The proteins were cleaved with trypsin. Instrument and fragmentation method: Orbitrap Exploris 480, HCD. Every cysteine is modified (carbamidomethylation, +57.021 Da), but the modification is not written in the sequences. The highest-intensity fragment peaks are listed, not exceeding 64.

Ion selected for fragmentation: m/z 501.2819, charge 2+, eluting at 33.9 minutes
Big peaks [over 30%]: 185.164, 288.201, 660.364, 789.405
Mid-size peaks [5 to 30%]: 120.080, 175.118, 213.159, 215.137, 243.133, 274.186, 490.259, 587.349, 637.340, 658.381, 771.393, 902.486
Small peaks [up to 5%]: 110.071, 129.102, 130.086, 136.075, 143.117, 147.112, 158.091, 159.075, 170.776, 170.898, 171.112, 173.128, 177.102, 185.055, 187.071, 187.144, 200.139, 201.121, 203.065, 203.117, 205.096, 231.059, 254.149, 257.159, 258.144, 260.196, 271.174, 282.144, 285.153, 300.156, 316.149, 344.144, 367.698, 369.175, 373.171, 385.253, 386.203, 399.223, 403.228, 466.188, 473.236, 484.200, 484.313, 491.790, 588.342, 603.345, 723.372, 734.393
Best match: VIEGISDLR
Est. probability: 0.99
Monoisotopic mass: 1000.5553 Da
Precursor mass error: -6.0 ppm
Intensity explained: 79%
Backbone bonds with an ion: 8 of 8
Precursor neutral mass: 1000.549 Da
Peaks accounted for: 175.118 y(1); 288.201 y(2); 403.228 y(3); 490.259 y(4); 603.345 y(5); 660.364 y(6); 789.405 y(7); 902.486 y(8); 213.159 b(2); 399.223 b(4); 158.091 y(1)-NH3; 271.174 y(2)-NH3; 386.203 y(3)-NH3; 473.236 y(4)-NH3; 771.393 y(7)-H2O; 185.164 a(2); 143.117 GI-CO internal; 159.075 EG-CO internal; 171.112 GI internal; 173.128 IS-CO internal; 185.055 SD-H2O internal; 187.071 EG internal; 201.121 IS internal; 203.065 SD internal; 215.137 IE-CO internal; 243.133 IE internal; 258.144 GIS internal; 282.144 IEG-H2O internal; 300.156 IEG internal; 316.149 ISD internal; 373.171 GISD internal